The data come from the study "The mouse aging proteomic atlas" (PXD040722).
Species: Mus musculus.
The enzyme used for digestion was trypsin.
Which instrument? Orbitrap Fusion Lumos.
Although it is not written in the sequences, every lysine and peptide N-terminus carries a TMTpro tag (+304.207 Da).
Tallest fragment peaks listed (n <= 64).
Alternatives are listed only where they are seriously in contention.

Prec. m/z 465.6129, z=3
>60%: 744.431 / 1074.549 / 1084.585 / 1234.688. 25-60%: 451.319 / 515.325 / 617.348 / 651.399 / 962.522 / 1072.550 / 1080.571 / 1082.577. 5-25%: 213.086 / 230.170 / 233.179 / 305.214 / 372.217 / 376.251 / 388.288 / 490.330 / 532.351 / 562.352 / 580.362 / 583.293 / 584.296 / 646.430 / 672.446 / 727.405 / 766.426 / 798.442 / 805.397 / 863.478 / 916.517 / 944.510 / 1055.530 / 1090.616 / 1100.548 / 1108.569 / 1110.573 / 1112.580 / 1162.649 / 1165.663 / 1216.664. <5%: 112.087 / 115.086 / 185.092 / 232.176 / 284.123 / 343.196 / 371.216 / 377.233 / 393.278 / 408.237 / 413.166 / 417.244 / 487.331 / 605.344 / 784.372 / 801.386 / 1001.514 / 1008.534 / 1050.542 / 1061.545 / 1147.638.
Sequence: ARPDAEK [high]
Modifications: only the fixed ones
Elemental formula: C48[13C]14H105N13[15N]4O18
Calculated mass: 1393.8175 Da
Error: -0.4 ppm
Share of listed intensity explained: 34%
Backbone bonds with an ion: 6 of 6
Precursor neutral mass: 1393.817 Da
Order not fixed by the main ion series: none
Assigned peaks:
- 112.087: immonium R-17
- 284.123: internal-PDA
- 305.214: tag ion
- 376.251: b1
- 408.237: b5(2+)
- 413.166: internal-PDAE
- 451.319: y1
- 515.325: b2-17
- 532.351: b2
- 562.352: y2-18
- 580.362: y2
- 651.399: y3
- 727.405: b4-17
- 744.431: b4
- 766.426: y4
- 798.442: b5-17
- 863.478: y5
- 916.517: a6
- 944.510: b6